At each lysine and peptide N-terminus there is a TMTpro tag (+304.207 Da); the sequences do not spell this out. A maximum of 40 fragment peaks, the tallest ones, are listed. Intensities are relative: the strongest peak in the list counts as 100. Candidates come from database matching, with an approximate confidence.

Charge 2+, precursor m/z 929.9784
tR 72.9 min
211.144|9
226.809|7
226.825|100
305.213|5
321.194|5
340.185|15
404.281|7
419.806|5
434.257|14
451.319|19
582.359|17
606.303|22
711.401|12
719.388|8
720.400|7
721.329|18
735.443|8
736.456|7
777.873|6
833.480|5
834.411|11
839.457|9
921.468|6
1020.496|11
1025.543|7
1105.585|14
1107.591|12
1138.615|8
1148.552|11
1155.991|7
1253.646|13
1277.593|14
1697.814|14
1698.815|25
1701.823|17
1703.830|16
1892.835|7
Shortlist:
  EGN(+0.98)DLWQEMK, probability 99%
Modifications: deamidation on N3 | Chemical formula: C69[13C]14H129N15[15N]4O26S | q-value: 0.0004 | Residues whose order the peaks leave open: G2-N3
Annotated peaks: {"tag ion": 305.213, "b1": 434.257, "y1": 451.319, "y2": 582.359, "b3": 606.303, "y3": 711.401, "b4": 721.329, "b5": 834.411, "y4": 839.457, "precursor-NH3²⁺": 921.468, "b6": 1020.496, "y5": 1025.543, "y6": 1138.615, "b7": 1148.552, "y7": 1253.646, "b8": 1277.593}

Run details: Enzyme used for proteolysis: trypsin. The mass spectrometer was Orbitrap Fusion Lumos.